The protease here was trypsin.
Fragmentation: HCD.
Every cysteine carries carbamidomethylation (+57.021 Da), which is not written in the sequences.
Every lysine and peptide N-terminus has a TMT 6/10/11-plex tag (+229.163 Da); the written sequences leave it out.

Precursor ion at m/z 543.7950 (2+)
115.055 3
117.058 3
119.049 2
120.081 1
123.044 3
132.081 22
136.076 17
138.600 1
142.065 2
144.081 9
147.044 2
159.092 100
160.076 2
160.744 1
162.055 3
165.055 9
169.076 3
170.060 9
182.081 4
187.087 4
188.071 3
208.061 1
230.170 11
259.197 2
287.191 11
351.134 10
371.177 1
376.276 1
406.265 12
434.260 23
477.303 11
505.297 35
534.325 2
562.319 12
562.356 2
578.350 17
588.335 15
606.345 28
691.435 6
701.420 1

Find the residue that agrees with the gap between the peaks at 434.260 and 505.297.
The spacing of 71.037 matches alanine (A), whose residue mass is 71.037.

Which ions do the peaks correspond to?
120.081 [imm. F]; 136.076 [imm. Y]; 159.092 [imm. W]; 182.081 [y1]; 230.170 [whole tag]; 259.197 [a1]; 287.191 [b1]; 406.265 [a2]; 434.260 [b2]; 477.303 [a3]; 505.297 [b3]; 578.350 [a4]; 588.335 [b4-H2O]; 606.345 [b4]; 701.420 [b5-H2O]

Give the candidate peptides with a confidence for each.
GFATLWY
Match probability: 0.95
Other contenders: none in contention